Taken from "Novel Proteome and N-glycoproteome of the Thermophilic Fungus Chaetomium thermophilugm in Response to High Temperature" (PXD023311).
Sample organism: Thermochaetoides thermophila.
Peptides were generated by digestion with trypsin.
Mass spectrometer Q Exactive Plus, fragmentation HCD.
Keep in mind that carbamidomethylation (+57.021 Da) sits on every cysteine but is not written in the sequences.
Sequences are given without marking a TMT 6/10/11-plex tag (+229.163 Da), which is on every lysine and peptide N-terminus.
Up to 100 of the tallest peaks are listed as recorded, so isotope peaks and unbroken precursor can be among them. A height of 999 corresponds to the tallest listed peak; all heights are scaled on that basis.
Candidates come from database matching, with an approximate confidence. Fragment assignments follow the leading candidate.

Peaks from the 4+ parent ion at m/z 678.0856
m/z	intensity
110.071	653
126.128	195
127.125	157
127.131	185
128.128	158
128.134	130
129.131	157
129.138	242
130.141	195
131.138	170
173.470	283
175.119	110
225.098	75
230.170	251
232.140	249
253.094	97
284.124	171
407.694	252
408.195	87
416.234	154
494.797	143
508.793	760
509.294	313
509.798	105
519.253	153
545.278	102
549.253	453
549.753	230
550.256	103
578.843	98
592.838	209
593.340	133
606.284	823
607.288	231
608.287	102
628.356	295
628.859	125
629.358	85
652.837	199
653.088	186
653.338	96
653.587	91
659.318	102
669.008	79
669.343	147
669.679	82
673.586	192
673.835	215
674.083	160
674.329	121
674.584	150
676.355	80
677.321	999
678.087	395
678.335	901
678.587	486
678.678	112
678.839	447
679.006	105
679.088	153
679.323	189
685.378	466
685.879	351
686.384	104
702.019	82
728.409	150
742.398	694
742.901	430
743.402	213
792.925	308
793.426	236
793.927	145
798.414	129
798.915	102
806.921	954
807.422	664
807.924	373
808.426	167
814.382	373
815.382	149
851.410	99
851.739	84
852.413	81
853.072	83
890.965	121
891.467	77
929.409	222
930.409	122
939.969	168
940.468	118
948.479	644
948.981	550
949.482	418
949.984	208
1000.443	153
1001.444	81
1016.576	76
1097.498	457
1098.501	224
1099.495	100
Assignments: y1 at 175.119, y2 at 232.140, y5 at 519.253, y6 at 606.284, y8 at 814.382, y8 2+ at 407.694, y9 at 929.409, y10 at 1000.443, y11 at 1097.498, y11 2+ at 549.253, b2 at 416.234, b3 at 545.278, b4 at 659.318, b5 at 1016.576, b5 2+ at 508.793, b7 2+ at 592.838, b8 2+ at 628.356, b9 2+ at 685.378, b10 2+ at 742.398, b11 2+ at 806.921, b13 2+ at 890.965, b14 2+ at 948.479, b16 3+ at 702.019, b11-NH3 2+ at 798.414, b14-NH3 2+ at 939.969, precursor-H2O 4+ at 673.586, precursor-NH3 4+ at 673.835, precursor 4+ at 678.087, internal DH-CO at 225.098, internal DH at 253.094, internal PAD at 284.124, imm H at 110.071, tag ion at 230.170, reporter ion at 126.128, reporter ion at 127.125, reporter ion at 127.131, reporter ion at 128.128, reporter ion at 128.134, reporter ion at 129.131, reporter ion at 129.138, reporter ion at 130.141, reporter ion at 131.138, y8 2+ 13C at 408.195, b5 2+ 13C at 509.294, b5 2+ 13C2 at 509.798, y11 2+ 13C at 549.753, y11 2+ 13C2 at 550.256, b7 2+ 13C at 593.340, y6 13C at 607.288, y6 13C2 at 608.287, b8 2+ 13C at 628.859, b8 2+ 13C2 at 629.358, precursor-NH3 4+ 13C at 674.083, precursor-NH3 4+ 13C2 at 674.329, precursor-NH3 4+ 13C3 at 674.584, precursor 4+ 13C at 678.335, precursor 4+ 13C2 at 678.587, precursor 4+ 13C3 at 678.839, b9 2+ 13C at 685.879, b9 2+ 13C2 at 686.384, b10 2+ 13C at 742.901, b10 2+ 13C2 at 743.402, b11-NH3 2+ 13C at 798.915, b11 2+ 13C at 807.422, b11 2+ 13C2 at 807.924, b11 2+ 13C3 at 808.426, y8 13C at 815.382, b13 2+ 13C at 891.467, y9 13C at 930.409, b14-NH3 2+ 13C at 940.468, b14 2+ 13C at 948.981, b14 2+ 13C2 at 949.482, b14 2+ 13C3 at 949.984, y10 13C at 1001.444, y11 13C at 1098.501, y11 13C2 at 1099.495
Best candidate: ADENKPAANNEPADHASASEGR
Assignment confidence: very high
PTMs: only the fixed ones
Molecular formula: C105[13C]8H179N33[15N]2O42
Monoisotopic mass: 2708.3156 Da
Error: -0.8 ppm
Matched intensity: 83%
Bonds covered: 16 of 21
Protein's organism: Chaetomium thermophilum
Residues the ladder does not order: A1-D2, P6-A7, H15-A16, A18-E20